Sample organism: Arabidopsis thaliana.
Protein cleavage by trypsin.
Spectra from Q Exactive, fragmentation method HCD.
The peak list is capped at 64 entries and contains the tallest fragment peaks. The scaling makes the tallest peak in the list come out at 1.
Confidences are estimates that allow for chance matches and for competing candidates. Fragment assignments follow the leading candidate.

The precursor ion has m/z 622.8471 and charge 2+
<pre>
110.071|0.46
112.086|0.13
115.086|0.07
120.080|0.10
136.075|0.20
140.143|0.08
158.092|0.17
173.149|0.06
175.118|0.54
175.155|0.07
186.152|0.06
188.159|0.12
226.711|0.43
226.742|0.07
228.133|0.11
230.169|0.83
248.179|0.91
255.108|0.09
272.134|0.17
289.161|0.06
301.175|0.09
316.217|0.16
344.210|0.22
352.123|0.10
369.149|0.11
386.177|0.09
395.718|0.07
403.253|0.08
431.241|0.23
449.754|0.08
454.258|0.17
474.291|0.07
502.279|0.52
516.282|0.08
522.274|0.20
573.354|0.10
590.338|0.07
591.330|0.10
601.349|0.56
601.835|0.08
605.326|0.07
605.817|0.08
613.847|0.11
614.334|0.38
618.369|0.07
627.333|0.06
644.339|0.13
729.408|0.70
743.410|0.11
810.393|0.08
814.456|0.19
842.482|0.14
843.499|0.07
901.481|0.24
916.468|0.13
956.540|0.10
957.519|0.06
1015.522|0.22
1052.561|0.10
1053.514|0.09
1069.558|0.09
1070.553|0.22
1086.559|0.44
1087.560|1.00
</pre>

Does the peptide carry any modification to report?
Yes. Reportable: a TMT 6/10/11-plex tag on the N-terminus.

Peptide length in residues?
The peptide has 9 residues.

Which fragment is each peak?
112.086 -> imm. R-NH3 | 158.092 -> y1-NH3 | 175.118 -> y1 | 228.133 -> int. VQ | 230.169 -> intact tag | 272.134 -> y2-NH3 | 289.161 -> y2 | 316.217 -> a1 | 344.210 -> b1 | 386.177 -> y3-NH3 | 403.253 -> a2 | 431.241 -> b2 | 474.291 -> a3 | 502.279 -> b3 | 516.282 -> y4 | 573.354 -> a4 | 601.349 -> b4 | 613.847 -> parent-H2O²⁺ | 614.334 -> parent-NH3²⁺ | 627.333 -> y5-NH3 | 644.339 -> y5 | 729.408 -> b5 | 743.410 -> y6 | 814.456 -> y7 | 842.482 -> b6 | 843.499 -> b6 isotope | 901.481 -> y8 | 956.540 -> b7 | 1052.561 -> b8-H2O | 1070.553 -> b8

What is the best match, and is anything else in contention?
[TMT6plex]-NSAVQLNNR
How sure: 0.99

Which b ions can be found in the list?
b1, b2, b3, b4, b5, b6, b7 and b8.